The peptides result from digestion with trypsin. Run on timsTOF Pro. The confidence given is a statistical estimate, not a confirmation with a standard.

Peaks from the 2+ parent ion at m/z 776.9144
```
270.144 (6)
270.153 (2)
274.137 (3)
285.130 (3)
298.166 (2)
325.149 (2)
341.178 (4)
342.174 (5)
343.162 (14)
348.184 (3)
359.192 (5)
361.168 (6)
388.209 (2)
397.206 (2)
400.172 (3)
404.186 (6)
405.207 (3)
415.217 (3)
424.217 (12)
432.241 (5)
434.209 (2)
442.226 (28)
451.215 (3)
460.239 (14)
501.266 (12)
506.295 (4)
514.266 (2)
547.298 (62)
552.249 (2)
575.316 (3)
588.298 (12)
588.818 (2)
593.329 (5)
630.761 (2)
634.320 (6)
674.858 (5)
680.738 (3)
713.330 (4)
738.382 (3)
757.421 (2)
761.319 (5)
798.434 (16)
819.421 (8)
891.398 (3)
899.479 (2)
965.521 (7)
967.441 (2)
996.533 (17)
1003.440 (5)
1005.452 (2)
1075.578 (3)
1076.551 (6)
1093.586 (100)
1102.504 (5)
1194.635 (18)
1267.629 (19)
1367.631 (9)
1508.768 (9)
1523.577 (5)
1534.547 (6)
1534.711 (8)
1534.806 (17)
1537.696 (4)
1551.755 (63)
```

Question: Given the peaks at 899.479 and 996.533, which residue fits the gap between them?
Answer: The gap equals 97.054 and corresponds to proline (P), which has a residue mass of 97.053.

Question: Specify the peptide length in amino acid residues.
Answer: 15 residues long.

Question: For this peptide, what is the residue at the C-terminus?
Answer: Lysine [K].

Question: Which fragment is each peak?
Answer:
y10 1093.586
y10²⁺ 547.298
b5-H2O 442.226
y11 1194.635
y9 996.533
y7 798.434
b5 460.239
y4 501.266
y5 588.298
b10 965.521
int STAT 361.168
b3-H2O 270.144
y10-NH3 1076.551
y13-H2O²⁺ 674.858
a5 432.241
int PPTPIS 593.329
b4 359.192
b4-H2O 341.178
int PPTPI 506.295
int TAT 274.137
y10-H2O 1075.578
y11-H2O²⁺ 588.818
y8 899.479
int TPPT 397.206

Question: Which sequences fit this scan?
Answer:
1) VSTATPPTPISPEQK: 99%

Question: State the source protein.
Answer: Zona pellucida sperm-binding protein 3 (LOC109103877, A0A9Q9WCL5, Cyprinus carpio), residues 318 to 332 (not unique: other genes encoding it, 1).

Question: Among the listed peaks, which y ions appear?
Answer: y4, y5, y7, y8, y9, y10 and y11.

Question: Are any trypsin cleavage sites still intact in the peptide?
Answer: There are none.